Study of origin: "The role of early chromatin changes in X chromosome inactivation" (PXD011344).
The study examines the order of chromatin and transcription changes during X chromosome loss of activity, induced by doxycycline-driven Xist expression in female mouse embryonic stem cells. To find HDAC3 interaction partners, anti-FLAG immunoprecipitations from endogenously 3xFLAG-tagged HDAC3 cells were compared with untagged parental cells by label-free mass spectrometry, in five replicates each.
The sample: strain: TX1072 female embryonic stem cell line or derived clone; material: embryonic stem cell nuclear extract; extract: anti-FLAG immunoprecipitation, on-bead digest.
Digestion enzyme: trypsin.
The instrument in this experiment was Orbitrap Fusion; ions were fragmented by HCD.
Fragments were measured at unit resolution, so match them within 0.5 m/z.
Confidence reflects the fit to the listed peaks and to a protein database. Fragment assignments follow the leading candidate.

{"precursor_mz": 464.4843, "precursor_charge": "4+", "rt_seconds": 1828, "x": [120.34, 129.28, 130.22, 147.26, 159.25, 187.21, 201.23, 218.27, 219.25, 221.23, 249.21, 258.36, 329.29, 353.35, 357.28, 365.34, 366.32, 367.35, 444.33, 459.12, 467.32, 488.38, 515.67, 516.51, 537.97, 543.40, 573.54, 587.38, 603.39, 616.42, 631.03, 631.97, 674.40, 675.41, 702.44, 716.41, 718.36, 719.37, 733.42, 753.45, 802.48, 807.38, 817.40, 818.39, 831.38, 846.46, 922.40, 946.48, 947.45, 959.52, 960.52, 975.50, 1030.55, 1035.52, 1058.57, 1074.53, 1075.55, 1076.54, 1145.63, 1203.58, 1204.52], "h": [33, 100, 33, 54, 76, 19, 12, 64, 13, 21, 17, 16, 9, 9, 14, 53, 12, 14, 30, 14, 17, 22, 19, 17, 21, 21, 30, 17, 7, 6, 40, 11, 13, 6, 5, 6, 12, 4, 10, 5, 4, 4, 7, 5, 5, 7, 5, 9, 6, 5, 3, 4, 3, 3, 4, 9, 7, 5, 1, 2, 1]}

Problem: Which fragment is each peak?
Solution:
147.26: y1
218.27: y2
365.34: y3
187.21: b2
444.33: b4
543.40: b5
674.40: b6
802.48: b7
1030.55: b9
1145.63: b10
573.54: b10 2+
631.03: b11 2+
129.28: y1-H2O
201.23: y2-NH3
807.38: y7-H2O
922.40: y8-H2O
1035.52: y9-H2O
159.25: a2
120.34: immonium F
366.32: y3 13C
675.41: b6 13C

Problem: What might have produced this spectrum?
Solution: {"SVKEVMKLDDDETFAK": "very strong, 99%"}

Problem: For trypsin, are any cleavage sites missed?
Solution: Missed after K3 and K7; count 2.

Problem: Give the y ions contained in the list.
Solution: y1, y2 and y3.

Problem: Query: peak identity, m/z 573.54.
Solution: Ion b10 2+ is the peak at m/z 573.54: the first 10 residues (SVKEVMKLDD), charge 2+.